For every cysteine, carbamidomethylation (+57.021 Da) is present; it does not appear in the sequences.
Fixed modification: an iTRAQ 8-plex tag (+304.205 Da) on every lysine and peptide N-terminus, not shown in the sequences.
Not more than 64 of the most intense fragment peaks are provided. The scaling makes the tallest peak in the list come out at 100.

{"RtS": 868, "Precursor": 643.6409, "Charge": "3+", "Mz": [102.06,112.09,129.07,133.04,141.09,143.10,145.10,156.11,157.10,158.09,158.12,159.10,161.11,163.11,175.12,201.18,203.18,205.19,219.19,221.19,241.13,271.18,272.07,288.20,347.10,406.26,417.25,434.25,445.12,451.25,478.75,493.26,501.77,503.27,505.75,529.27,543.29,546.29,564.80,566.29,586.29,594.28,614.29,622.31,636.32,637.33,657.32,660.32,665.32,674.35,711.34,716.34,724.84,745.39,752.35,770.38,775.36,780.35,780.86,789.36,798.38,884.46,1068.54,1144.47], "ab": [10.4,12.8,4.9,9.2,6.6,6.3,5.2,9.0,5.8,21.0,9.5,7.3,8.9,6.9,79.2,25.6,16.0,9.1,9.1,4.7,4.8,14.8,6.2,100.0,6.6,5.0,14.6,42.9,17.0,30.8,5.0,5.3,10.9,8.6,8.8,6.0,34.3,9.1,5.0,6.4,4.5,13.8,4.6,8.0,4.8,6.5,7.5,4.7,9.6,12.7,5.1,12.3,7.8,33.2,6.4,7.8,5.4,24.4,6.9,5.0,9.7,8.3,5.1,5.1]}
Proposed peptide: ECADM(ox)TRAQEELR [secure]
Formula: C69[13C]7H129N24[15N]O29S2
Share of listed intensity explained: 61%
Backbone bonds with an ion: 12 of 12
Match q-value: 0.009
Neutral mass: 1927.901 Da
Residues the ladder does not order: none
Peak assignments: 175.12: y1, 288.20: y2, 417.25: y3, 546.29: y4, 674.35: y5, 745.39: y6, 451.25: y7++, 501.77: y8++, 434.25: b1, 594.28: b2, 665.32: b3, 780.35: b4, 158.09: y1-NH3, 271.18: y2-NH3, 657.32: y5-NH3, 884.46: y7-NH3, 493.26: y8-NH3++, 406.26: a1, 566.29: a2, 637.33: a3, 752.35: a4, 622.31: precursor-CH4SO+++, 347.10: int. CAD, 102.06: Imm-E, 112.09: Imm-R-NH3, 133.04: Imm-C(cam)

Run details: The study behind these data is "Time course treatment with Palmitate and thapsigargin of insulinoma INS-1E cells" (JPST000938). The biological source of the sample is Rattus rattus. Sample details: material: INS-1E insulinoma cells; strain: INS-1E. Proteolysis: trypsin. Fragmentation by HCD; spectra measured on LTQ Orbitrap Velos.